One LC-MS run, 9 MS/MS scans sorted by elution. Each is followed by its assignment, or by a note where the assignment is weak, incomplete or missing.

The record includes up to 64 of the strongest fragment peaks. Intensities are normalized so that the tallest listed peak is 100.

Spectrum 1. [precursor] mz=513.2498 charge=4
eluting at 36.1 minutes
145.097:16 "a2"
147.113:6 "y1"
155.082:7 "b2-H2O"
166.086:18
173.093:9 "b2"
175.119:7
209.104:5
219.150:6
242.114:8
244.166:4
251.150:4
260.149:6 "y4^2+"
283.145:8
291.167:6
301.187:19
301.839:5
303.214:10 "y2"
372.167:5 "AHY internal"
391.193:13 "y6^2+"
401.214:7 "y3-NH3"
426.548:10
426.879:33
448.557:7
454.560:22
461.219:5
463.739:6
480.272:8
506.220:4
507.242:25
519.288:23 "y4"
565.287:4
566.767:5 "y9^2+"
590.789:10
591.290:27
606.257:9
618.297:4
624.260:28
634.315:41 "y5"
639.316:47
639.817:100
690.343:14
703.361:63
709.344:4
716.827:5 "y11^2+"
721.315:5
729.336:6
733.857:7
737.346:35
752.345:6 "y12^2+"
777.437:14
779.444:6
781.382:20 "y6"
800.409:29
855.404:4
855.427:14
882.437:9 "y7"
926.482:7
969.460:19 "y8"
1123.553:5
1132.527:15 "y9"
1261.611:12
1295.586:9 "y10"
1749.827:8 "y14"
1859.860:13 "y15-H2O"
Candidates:
1) ATQFVAHYYSTFDTDRK, probability 0.99
Molecular formula: C93H132N24O29 | Calculated monoisotopic mass: 2048.9592 Da | Error: +5.3 ppm | Cleavages seen: 13 of 16 | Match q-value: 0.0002 | Observed mass: 2048.970 Da | Specificity: one end was not made by the enzyme

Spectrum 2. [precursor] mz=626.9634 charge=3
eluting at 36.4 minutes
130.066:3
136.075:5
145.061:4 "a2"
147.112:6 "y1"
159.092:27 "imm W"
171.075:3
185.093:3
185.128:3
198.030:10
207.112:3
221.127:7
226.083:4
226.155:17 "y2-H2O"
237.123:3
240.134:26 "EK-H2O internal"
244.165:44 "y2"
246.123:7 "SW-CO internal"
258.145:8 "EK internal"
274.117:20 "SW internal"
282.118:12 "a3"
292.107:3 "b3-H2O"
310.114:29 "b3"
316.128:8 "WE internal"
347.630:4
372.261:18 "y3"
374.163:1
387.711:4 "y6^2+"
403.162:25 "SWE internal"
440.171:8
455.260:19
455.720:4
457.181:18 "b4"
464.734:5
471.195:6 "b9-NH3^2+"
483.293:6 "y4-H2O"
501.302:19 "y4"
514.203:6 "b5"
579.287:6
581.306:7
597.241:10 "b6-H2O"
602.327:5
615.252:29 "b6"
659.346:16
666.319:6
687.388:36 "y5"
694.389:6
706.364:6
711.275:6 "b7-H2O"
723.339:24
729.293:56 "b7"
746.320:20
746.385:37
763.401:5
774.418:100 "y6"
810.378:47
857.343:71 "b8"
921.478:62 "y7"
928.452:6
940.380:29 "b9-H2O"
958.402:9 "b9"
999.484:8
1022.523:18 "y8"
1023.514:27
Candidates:
1) N(+0.98)GHFGTNQTFSWEKPK, probability 0.99
Molecular formula: C85H119N23O26 | Calculated monoisotopic mass: 1877.8697 Da | Error: -0.7 ppm | Cleavages seen: 13 of 15 | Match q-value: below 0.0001 | Observed mass: 1877.868 Da

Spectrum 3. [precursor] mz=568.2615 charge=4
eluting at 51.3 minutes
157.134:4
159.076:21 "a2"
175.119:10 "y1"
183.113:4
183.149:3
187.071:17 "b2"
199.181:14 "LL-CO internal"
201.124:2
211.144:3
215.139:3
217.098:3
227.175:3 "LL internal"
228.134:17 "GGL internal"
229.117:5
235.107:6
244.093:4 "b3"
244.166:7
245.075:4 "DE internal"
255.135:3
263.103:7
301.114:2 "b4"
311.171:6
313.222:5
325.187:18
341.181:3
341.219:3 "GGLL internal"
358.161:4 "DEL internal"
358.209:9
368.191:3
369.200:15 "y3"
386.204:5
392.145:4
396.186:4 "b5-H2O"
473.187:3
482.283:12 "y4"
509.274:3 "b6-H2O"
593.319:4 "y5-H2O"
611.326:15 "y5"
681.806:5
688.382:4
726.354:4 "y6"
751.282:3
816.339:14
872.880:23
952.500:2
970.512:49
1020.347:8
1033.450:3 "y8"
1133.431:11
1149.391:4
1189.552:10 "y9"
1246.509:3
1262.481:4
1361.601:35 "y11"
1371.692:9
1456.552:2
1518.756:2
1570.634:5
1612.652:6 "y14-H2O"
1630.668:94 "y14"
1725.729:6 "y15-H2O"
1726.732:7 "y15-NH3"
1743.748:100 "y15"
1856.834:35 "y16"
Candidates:
1) GEGGLLLN(-17.03)GDGDRFC(+57.02)DELGHR, probability 0.70
Observed mass: 2269.017 Da

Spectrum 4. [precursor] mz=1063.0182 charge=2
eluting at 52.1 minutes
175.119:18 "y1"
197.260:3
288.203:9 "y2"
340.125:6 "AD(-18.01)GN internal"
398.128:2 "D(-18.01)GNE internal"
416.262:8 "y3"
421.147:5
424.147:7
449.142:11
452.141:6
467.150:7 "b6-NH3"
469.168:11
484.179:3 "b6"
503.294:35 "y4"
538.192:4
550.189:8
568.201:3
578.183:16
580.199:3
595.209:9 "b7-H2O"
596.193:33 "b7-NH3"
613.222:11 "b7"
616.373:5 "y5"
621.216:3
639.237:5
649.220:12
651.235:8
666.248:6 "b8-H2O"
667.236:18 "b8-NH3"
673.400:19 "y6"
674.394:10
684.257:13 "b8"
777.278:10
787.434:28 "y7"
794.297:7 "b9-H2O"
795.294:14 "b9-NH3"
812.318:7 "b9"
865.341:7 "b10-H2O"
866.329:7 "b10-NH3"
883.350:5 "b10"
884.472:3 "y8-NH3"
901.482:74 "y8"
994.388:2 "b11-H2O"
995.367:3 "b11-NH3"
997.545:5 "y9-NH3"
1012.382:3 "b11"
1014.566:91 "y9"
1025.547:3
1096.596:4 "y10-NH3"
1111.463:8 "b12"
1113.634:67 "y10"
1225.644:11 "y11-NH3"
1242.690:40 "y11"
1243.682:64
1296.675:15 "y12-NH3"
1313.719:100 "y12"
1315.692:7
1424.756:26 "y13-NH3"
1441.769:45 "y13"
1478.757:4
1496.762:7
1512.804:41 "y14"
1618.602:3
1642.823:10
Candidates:
1) GSAD(-18.01)GNEAQAEVLNNGLSQIR, probability 0.75
2) GS(-18.01)ADGNEAQAEVLNNGLSQIR, probability 0.15
These differ only in where the modification sits.
Observed mass: 2124.022 Da

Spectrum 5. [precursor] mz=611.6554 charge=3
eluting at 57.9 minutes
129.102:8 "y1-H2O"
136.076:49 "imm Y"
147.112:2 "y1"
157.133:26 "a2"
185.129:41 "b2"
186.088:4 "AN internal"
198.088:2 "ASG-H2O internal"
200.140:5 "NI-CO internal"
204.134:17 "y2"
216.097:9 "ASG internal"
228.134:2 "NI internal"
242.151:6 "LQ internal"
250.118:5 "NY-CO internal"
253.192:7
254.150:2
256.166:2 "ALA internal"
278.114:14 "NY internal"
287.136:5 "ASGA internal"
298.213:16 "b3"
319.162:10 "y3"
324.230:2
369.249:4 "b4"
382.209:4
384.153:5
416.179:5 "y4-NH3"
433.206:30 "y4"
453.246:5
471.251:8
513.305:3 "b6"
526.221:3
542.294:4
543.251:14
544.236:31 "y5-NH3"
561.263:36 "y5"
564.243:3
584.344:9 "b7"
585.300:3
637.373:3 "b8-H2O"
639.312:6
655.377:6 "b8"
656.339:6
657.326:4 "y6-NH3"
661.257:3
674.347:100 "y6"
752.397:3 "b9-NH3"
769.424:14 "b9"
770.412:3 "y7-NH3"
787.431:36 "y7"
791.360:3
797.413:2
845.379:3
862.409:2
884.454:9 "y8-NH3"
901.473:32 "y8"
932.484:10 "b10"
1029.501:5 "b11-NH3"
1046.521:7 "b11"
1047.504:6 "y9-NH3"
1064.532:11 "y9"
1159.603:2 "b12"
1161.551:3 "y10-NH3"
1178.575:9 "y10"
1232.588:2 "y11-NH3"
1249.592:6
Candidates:
1) LALASGAANYNILQNN(+0.98)GK, probability 0.99
Molecular formula: C79H129N23O27 | Calculated monoisotopic mass: 1831.9428 Da | Error: +0.8 ppm | Cleavages seen: 15 of 17 | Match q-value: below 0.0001 | Observed mass: 1831.944 Da

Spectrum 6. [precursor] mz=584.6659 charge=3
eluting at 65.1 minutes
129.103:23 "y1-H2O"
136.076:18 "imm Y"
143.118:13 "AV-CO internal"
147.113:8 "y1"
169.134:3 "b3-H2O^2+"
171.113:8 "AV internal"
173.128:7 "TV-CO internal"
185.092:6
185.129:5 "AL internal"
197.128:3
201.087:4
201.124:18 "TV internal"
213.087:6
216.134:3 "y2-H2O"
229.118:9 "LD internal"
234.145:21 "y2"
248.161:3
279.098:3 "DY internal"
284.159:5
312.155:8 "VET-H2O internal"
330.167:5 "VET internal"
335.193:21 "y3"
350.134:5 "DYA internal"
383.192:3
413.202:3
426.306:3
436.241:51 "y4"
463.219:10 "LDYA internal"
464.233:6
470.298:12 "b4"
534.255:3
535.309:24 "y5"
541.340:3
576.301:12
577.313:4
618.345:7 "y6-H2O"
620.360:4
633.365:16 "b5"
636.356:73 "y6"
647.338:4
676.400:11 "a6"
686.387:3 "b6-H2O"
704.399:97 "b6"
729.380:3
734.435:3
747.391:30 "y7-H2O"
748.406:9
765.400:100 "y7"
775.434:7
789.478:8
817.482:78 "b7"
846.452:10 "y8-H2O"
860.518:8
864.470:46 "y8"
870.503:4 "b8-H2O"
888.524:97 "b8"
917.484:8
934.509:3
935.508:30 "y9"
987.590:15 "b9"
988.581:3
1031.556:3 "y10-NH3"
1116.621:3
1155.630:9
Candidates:
1) KLLDYALAVETVTTSK, probability 0.99
Molecular formula: C79H134N18O26 | Calculated monoisotopic mass: 1750.9717 Da | Error: +2.4 ppm | Cleavages seen: 12 of 15 | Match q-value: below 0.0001 | Observed mass: 1750.976 Da | Specificity: one end was not made by the enzyme

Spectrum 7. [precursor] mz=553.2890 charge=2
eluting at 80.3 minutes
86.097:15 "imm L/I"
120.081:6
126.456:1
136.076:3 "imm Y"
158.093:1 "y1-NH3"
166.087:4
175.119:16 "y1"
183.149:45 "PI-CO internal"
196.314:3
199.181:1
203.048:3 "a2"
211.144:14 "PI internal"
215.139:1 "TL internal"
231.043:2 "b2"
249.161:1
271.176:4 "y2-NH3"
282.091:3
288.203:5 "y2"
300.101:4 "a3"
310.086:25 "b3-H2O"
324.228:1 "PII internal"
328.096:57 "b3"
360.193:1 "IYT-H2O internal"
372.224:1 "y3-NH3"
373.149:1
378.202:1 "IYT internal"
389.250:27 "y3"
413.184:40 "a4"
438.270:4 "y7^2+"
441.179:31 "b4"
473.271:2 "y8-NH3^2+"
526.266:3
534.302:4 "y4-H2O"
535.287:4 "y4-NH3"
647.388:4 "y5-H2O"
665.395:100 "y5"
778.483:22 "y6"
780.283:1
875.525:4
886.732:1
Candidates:
1) C(+39.99)SPIIYTLR, probability 0.75
Observed mass: 1104.563 Da

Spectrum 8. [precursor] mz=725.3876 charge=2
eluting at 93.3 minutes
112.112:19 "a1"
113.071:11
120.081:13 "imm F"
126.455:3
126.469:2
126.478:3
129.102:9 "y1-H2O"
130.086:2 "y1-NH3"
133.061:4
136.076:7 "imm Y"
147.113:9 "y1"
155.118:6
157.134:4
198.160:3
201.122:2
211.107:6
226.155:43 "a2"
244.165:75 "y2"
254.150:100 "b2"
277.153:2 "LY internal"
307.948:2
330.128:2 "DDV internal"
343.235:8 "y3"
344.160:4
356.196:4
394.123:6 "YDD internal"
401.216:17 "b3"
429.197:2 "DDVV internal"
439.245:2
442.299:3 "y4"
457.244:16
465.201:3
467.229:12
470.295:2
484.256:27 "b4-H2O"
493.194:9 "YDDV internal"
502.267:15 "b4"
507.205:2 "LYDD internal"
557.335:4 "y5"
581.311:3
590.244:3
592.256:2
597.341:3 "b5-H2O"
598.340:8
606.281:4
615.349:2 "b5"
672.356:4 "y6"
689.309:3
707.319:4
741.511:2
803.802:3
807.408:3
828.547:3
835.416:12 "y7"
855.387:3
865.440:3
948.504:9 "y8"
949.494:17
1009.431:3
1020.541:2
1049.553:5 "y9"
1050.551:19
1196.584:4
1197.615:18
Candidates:
1) (+26.02)-INFTLYDDVVPK, probability 0.90
Calculated monoisotopic mass: 1448.7551 Da | Error: +3.8 ppm | Cleavages seen: 10 of 11 | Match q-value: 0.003 | Observed mass: 1448.761 Da

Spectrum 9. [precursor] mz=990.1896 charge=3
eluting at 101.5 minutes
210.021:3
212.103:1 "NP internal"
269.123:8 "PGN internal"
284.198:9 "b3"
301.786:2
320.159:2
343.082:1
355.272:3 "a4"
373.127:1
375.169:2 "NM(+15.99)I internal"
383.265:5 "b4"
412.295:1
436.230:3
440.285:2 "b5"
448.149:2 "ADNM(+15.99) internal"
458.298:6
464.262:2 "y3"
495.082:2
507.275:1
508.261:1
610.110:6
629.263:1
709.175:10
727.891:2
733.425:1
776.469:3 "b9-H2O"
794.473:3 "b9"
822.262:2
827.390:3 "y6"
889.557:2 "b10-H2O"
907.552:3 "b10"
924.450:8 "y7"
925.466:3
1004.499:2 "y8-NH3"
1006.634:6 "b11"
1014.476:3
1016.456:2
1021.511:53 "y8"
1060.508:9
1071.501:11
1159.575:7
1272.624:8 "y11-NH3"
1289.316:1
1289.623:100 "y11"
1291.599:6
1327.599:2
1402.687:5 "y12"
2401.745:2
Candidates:
1) LGLVGPGTVLVADNM(+15.99)ILPGNPPYAEW(+3.99)VR, probability 0.40
Observed mass: 2967.547 Da

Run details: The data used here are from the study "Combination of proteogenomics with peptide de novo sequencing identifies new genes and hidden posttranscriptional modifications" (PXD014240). Sampled organism(s): Sordaria macrospora. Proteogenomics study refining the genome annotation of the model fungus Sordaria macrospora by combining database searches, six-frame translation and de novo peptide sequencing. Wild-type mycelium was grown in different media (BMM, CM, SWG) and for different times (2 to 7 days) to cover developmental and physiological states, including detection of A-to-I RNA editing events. Sample conditions: strain: R19027 (wild type); genotype: wild type; genome: PRJNA391581; material: mycelium; time: 7 days; medium: BMM liquid medium; method: trypsin digestion, pH 8. Digestion protease: trypsin.